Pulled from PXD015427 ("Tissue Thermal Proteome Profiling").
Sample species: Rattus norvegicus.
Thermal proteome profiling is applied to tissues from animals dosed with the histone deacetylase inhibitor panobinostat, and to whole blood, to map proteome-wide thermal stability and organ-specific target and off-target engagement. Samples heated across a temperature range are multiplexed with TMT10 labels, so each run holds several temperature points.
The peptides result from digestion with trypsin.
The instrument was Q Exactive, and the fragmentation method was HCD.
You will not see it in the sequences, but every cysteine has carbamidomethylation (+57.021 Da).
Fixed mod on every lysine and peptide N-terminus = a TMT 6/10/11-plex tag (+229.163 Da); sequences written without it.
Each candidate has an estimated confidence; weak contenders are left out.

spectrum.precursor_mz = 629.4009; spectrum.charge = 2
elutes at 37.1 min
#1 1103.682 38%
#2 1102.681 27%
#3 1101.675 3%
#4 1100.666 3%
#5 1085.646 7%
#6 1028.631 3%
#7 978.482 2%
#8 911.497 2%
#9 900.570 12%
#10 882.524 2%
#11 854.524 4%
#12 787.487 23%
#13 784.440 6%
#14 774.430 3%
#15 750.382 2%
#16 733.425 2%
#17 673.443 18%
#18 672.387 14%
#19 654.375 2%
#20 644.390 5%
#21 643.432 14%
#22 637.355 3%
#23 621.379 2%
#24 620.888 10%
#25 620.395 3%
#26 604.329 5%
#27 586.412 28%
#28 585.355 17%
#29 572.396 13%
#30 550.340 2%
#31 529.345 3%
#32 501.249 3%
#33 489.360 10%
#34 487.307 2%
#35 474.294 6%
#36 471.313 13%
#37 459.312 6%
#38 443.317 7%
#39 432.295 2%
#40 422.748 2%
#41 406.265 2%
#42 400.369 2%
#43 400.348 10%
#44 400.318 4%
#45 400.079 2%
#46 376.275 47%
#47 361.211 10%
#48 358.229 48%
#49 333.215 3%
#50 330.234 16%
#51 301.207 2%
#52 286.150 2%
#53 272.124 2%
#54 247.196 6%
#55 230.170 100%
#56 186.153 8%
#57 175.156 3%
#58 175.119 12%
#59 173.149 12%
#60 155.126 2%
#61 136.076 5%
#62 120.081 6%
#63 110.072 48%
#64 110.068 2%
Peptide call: QINSPLK - secure
PTMs: only the fixed ones | Monoisotopic mass: 1256.7858 Da | Precursor mass error: +1.1 ppm | Matched intensity: 55% | Neutral mass: 1256.787 Da | Order not shown by the fragments: none
Peak labels: tag ion at 230.170, a1 at 330.234, b1 at 358.229, y1 at 376.275, a2 at 443.317, b2 at 471.313, y2 at 489.360, b3 at 585.355, y3 at 586.412, precursor-H2O++ at 620.395, precursor-NH3++ at 620.888, a4 at 644.390, b4-H2O at 654.375, b4 at 672.387, y4 at 673.443, y5 at 787.487, a6 at 854.524, b6 at 882.524, y6 at 900.570
Another precursor seems to contribute: MIYASSK/2 at m/z 629.37, with b2 at 474.294, y3 at 550.340, y4 at 621.379, b3 at 637.355, y5 at 784.440